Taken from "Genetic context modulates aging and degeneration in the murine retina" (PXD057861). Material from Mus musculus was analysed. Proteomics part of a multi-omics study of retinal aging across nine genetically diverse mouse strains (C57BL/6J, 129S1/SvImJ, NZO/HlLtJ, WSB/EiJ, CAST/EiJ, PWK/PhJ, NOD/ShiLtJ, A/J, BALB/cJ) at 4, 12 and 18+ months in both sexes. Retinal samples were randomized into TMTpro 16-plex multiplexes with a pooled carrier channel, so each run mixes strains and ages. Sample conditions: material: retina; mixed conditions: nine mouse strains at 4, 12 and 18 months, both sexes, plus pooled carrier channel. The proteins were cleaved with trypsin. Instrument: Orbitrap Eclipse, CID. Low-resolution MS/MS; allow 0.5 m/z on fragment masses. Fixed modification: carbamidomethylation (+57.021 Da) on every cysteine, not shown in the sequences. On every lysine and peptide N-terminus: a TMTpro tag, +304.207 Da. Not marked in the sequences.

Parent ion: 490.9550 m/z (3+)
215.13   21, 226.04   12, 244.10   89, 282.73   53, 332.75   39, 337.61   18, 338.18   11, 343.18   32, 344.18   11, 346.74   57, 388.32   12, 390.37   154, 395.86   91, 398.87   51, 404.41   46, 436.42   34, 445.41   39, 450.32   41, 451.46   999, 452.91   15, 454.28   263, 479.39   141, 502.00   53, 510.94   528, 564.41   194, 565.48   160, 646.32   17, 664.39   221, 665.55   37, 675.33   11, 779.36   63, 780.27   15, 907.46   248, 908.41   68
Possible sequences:
#1 MEVDQLK, probability 99%
Modified residues: only the fixed ones; Chemical formula: C52[13C]14H113N11[15N]4O19S; Mass error: +1.5 ppm; Share of listed intensity explained: 79%; Bonds covered: 5 of 6; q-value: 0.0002; From protein: Guanine nucleotide-binding protein G(T) subunit gamma-T1 (Gngt1, Q61012); Residues: 17-23; Species: Mus musculus; Stretches of unproven order: E2-V3
Peak annotations: 282.73 = y2^2+ | 346.74 = y3^2+ | 390.37 = b4^2+ | 404.41 = y4^2+ | 436.42 = b1 | 451.46 = y1 | 454.28 = b5^2+ or y5^2+ | 502.00 = b6-H2O^2+ | 510.94 = b6^2+ | 564.41 = y2 | 664.39 = b3 | 665.55 = b3 isotope | 779.36 = b4 | 780.27 = b4 isotope | 907.46 = b5 | 908.41 = b5 isotope